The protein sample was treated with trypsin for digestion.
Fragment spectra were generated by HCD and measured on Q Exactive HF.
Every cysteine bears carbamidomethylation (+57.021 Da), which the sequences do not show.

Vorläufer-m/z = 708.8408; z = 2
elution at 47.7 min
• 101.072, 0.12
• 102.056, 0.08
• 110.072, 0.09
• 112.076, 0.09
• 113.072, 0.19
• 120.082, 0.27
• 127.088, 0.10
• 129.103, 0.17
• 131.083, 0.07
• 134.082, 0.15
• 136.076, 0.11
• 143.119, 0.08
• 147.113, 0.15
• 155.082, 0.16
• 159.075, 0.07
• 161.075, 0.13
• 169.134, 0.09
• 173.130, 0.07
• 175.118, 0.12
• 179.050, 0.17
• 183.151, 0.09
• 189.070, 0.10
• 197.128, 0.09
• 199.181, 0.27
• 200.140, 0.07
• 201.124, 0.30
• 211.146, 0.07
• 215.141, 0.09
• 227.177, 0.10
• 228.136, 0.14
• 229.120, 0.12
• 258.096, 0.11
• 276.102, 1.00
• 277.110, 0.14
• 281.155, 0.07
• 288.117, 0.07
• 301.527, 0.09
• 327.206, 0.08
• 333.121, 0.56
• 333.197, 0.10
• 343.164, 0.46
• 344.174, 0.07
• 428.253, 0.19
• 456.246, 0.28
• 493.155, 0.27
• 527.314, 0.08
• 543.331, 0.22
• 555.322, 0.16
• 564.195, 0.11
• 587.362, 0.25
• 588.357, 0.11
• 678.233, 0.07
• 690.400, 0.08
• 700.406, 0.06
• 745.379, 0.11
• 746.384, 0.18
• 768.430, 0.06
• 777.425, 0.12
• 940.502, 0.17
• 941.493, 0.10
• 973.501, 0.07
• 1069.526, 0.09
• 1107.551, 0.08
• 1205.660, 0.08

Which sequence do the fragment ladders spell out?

The precursor ion (m/z 708.8408, charge 2+) has a neutral mass of 1415.667 Da.

y ions, from the C-terminus, starting at water plus a proton (19.018):
y1 179.050: +160.032 = C(+57.02)
y2 276.102: +97.052 = P
y3 333.121: +57.019 = G
y4 493.155: +160.034 = C(+57.02)
y5 564.195: +71.040 = A
y6 678.233: +114.038 = N
Subtract the last y ion from the whole peptide (MH+): 738.44 = a gap of unknown composition

b ladder, starting at 1.007 for a proton, read from the N-terminus:
b2 229.120: +228.113 = tentatively D + L/I, or E + V, or M + P, order unknown
b 343.164: +114.044 = a mass that would fit N, or G + G
b 456.246: +113.082 = L/I
b 555.322: +99.076 = V

Given the precursor mass, the b ion at 555.322 and the y ion at 678.233 break bonds that are 184.13 apart: tentatively A + L/I, order unknown

Result: <228.113><114.044>LV<184.13>NACGPC, incomplete where a mass is shown. Each L may be isoleucine.

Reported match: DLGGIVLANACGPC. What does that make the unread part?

- DL: calculated 228.111, observed 228.113
- GG: calculated 114.043, observed 114.044
- LA: calculated 184.121, observed 184.13
Whole peptide: calculated 1415.654 Da, measured 1415.667.

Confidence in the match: very strong, 99%
Marked peaks: y2 = 276.102 | y3 = 333.121 | b4 = 343.164 | a2 = 201.124 | b5 = 456.246 | y4 = 493.155 | a5 = 428.253 | y1 = 179.050 | b6 = 555.322 | int LGG = 228.136 | b2 = 229.120 | y5 = 564.195 | int GGIV = 327.206 | y6 = 678.233